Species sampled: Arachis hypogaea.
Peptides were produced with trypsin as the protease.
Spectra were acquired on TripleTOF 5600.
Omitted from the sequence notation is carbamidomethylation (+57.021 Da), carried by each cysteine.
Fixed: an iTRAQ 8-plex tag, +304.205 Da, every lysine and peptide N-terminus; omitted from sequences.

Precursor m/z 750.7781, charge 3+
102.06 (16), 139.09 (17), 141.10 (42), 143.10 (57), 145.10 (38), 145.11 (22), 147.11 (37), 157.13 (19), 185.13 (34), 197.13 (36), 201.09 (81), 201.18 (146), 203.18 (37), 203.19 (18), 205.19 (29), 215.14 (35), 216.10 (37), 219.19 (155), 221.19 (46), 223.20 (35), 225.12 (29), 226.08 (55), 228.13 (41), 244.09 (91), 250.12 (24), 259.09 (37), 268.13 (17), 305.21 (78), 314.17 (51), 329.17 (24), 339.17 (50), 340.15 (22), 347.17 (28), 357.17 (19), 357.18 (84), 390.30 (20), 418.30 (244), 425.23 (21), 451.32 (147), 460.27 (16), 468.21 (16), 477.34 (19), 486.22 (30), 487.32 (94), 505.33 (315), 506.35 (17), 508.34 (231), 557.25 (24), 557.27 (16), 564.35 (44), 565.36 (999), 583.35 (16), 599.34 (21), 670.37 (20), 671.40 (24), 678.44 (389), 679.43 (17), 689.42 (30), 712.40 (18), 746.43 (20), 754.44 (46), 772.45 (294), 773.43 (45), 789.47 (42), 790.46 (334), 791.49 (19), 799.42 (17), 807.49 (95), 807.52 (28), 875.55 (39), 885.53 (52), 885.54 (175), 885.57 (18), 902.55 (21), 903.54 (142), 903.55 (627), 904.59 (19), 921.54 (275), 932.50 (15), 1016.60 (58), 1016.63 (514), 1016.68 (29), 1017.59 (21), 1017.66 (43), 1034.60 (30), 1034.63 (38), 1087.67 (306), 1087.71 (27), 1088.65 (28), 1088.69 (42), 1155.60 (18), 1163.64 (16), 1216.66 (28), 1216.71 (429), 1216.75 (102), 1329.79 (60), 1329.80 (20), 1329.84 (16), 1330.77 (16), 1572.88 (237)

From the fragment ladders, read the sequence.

Precursor neutral mass is 2249.312 Da (m/z 750.7781, charge state 3+).

Stepping through the y ions from the C-terminus, beginning from water plus a proton (19.018):
y1 451.32: +432.30 = K(+304.21)
y2 508.34: +57.02 = G
y3 565.36: +57.02 = G
y4 678.44: +113.08 = L/I
y5 807.49: +129.05 = E
y6 921.54: +114.05 = N
Subtract the last y ion from the whole peptide (MH+): 1328.78 = an open gap

b ions in order from the N-terminus, measured from a proton (1.007):
b1 418.30: +417.29 = L/I with the terminal +304.21
b2 505.33: +87.03 = S
b4 689.42: +184.09 = a mass that would fit P + S
b5 790.46: +101.04 = T
b6 903.54: +113.08 = L/I
b7 1016.63: +113.09 = L/I
b8 1087.67: +71.04 = A
b9 1216.71: +129.04 = E
b10 1329.79: +113.08 = L/I
b12 1572.88: +243.09 = a mass that would fit D + Q, or E + N, or G + W

Sequence with mass gaps: LS[gap 184.09]TLLAELNELGGK. L = Leu or Ile.

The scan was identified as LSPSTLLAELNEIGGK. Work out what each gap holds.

PS accounts for the 184.09 gap (calc. 184.085).
Its calculated mass is 2249.309 Da, and the precursor gives 2249.312.

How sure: near certain, 99%
What each peak is:
ion	m/z
imm E	102.06
int LA-28	157.13
int LA	185.13
int TL-18	197.13
int AE	201.09
int TL	215.14
int NE-28	216.10
int NE-18	226.08
int LN	228.13
int NE	244.09
tag ion	305.21
int LAE	314.17
a1	390.30
b1	418.30
y1	451.32
a2	477.34
b2-18	487.32
b2	505.33
y2	508.34
y3	565.36
int PSTLLA	583.35
b4-18	671.40
y4	678.44
b4	689.42
b5-18	772.45
y5-18	789.47
b5	790.46
y5	807.49
a6	875.55
b6-18	885.54
b6	903.54
y6	921.54
y7-18	1016.60
b7	1016.63
y7-17	1017.59
y7	1034.60
b8	1087.67
b9	1216.71
b10	1329.79
b12	1572.88